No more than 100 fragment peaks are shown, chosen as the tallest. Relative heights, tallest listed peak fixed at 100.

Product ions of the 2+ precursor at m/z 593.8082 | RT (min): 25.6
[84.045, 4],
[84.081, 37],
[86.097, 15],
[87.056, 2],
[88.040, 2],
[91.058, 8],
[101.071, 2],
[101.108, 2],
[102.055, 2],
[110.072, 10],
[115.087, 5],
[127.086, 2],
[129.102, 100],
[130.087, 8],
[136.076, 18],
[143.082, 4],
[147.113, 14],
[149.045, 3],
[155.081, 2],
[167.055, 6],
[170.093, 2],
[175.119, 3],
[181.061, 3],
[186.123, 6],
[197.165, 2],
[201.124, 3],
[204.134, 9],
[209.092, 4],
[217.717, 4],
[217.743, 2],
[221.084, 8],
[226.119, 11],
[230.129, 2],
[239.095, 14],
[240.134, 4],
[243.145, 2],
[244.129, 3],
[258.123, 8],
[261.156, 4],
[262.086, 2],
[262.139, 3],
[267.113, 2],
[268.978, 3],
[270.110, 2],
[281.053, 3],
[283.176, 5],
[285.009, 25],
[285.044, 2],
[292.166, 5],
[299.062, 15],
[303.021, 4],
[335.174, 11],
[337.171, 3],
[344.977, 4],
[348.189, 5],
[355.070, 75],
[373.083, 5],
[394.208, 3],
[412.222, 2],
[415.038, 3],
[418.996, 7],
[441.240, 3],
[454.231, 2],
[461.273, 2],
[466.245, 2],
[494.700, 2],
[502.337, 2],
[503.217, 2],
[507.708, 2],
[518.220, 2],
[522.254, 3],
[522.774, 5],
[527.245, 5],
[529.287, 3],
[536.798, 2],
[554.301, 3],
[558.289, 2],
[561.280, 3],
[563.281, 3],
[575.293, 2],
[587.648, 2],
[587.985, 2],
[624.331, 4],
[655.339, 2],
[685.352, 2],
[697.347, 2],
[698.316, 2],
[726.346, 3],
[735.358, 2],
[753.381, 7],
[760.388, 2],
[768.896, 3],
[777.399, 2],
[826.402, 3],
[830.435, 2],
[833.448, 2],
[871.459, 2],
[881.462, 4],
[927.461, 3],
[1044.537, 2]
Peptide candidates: {"AAYKEYISNK": "99%"}
Mods: none | Monoisotopic mass: 1185.6030 Da | Precursor error: -1.0 ppm | Bond coverage: 9 of 9 | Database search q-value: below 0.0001 | Species: Mus musculus | Neutral mass: 1185.602 Da
Fragment matches:
129.102 y1-18
84.081 K-17 immonium
136.076 Y immonium
86.097 L/I immonium
147.113 y1
130.087 y1-17
753.381 y6
522.774 y8(2+)
348.189 y3
115.087 a2
261.156 y2
84.045 E-18 immonium
143.082 b2
881.462 y7
624.331 y5
726.346 b6
563.281 b5
441.240 y7(2+)
244.129 y2-17
87.056 N immonium
243.145 y2-18
102.055 E immonium
558.289 y9(2+)
735.358 y6-18
1044.537 y8
461.273 y4
101.108 K immonium

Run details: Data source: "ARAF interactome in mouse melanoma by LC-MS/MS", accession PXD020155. Species: Mus musculus. Digested with trypsin. How were the spectra acquired? On Q Exactive HF-X, using HCD.